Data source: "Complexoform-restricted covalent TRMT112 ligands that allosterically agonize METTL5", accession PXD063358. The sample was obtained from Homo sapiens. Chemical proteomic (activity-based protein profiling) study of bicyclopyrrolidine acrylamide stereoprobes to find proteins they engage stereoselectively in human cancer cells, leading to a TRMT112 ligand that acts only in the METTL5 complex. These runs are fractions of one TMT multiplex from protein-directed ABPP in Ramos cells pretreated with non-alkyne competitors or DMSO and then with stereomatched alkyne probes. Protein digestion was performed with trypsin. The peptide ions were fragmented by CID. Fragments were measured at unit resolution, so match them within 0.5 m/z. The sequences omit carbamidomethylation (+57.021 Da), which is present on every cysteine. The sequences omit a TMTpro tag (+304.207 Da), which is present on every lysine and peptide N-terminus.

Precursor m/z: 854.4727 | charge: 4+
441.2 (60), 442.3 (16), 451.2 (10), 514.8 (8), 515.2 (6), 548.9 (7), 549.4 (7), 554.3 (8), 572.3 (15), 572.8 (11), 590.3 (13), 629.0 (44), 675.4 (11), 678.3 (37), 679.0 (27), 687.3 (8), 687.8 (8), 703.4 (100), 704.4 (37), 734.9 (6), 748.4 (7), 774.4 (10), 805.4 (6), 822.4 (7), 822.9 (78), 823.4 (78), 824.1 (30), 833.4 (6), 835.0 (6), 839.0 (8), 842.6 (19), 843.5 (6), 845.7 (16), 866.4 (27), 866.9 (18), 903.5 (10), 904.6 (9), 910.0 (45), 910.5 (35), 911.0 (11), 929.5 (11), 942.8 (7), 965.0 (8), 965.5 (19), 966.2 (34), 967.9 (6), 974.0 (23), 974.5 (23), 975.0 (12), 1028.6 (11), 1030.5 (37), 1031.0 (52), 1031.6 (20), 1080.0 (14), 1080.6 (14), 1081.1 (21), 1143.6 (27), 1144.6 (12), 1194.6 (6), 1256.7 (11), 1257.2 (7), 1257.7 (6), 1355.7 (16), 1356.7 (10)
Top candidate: GLDIPEVDLVIQSSPPKDVESYIHR (99%)
Modified residues: only the fixed ones
Molecular formula: C141[13C]14H250N34[15N]4O47
Matched intensity: 48%
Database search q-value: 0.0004
Protein match: Nucleolar RNA helicase 2 (DDX21, Q9NR30)
Residues: 500-524
Taxon: Homo sapiens
Assigned peaks:
mz,ion
703.4,b4
822.9,y11++
1031.0,y15++
910.0,y13++
629.0,b9++
704.4,b4 iso1
866.4,y12++
1143.6,b8
974.0,y14++ or b16-H2O++
1081.1,b24+++
842.6,b13++
1355.7,b10
1080.6,y16++
590.3,b3
1144.6,b8 iso1
929.5,b6
675.4,y5
1028.6,b7
1256.7,b9 or b18++
903.5,y7
774.4,y10++
942.8,y22+++
734.9,b11++
833.4,b13-H2O++
1194.6,y18++